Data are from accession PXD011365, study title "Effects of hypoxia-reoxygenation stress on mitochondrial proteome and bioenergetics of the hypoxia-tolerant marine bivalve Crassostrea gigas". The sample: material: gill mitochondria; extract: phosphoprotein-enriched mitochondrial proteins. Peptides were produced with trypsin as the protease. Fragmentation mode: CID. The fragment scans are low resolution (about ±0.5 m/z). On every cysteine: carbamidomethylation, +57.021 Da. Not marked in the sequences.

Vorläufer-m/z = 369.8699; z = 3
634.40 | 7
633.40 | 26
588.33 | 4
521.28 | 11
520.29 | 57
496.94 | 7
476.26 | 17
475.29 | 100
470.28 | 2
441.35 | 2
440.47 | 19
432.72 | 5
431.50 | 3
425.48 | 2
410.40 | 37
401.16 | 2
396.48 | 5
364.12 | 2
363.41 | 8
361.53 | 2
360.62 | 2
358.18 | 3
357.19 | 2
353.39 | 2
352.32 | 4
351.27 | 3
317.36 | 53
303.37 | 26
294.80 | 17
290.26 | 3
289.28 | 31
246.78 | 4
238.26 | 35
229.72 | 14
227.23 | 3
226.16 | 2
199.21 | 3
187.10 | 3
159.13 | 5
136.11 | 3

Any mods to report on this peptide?
No reportable modification.

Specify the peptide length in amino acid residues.
Residues: 8.

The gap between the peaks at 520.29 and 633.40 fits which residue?
The gap comes to 113.11. The residue that fits is leucine or isoleucine (L/I), residue mass 113.08.

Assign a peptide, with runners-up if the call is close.
DKIYLWNR
Confidence: very high, 99%
Other candidates: none close

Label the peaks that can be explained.
y3 (475.29), b4 (520.29), b5²⁺ (317.36), b6²⁺ (410.40), y3²⁺ (238.26), y2 (289.28), b5 (633.40), y4²⁺ (294.80), y3 isotope (476.26), b4 isotope (521.28), b5 isotope (634.40), y7²⁺ (496.94), y6²⁺ (432.72), imm W (159.13), y4 (588.33), imm Y (136.11), b3 (357.19)

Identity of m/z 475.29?
Identity of m/z 475.29: y3 - the last 3 residues (WNR), charge 1+.

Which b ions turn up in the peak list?
b3, b4, b5 and b6.

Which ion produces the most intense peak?
m/z 475.29 is assigned as y3, that is, the last 3 residues (WNR), charge 1+.

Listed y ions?
y2, y3, y4, y6 and y7.